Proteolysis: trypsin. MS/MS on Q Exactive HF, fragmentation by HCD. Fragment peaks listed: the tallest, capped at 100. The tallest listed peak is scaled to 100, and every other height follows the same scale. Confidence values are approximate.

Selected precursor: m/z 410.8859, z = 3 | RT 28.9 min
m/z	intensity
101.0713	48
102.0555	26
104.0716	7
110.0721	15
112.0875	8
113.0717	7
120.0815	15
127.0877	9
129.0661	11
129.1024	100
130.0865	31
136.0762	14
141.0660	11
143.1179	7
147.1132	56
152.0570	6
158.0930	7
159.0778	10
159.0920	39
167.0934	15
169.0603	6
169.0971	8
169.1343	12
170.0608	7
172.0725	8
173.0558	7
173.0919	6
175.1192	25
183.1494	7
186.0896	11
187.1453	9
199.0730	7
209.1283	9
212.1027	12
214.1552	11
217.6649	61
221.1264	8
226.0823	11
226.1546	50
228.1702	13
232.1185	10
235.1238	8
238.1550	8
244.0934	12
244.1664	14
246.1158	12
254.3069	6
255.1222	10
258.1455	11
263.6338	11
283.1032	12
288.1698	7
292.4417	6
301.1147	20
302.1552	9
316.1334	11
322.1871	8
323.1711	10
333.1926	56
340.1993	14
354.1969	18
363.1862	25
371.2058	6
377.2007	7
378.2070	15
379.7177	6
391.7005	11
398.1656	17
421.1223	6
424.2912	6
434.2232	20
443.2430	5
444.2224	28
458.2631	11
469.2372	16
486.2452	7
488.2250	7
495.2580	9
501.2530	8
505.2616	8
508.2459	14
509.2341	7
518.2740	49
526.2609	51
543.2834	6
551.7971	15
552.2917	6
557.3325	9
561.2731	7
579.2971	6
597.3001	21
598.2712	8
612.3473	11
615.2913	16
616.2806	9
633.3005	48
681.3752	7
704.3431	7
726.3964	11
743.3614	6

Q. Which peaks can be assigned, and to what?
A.
* 147.11 = y1+
* 363.19 = y3+
* 434.22 = y4+
* 505.26 = y5+
* 495.26 = y9++
* 551.80 = y10++
* 129.07 = b1+
* 612.35 = b5+
* 726.40 = b6+
* 129.10 = y1-H2O+
* 130.09 = y1-NH3+
* 258.15 = y2-H2O+
* 173.09 = y3-H2O++
* 486.25 = y9-H2O++
* 543.28 = y10-NH3++
* 101.07 = a1+
* 214.16 = a2+
* 102.06 = Imm-E
* 112.09 = Imm-R-NH3

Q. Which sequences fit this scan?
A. [Carbamidomethyl]-ALRVDNAASEK
Estimated probability: 0.85
Lower-ranked matches: nothing close

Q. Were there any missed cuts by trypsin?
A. 1 in total, after R3.

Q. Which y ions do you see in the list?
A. y1, y3, y4, y5, y9 and y10.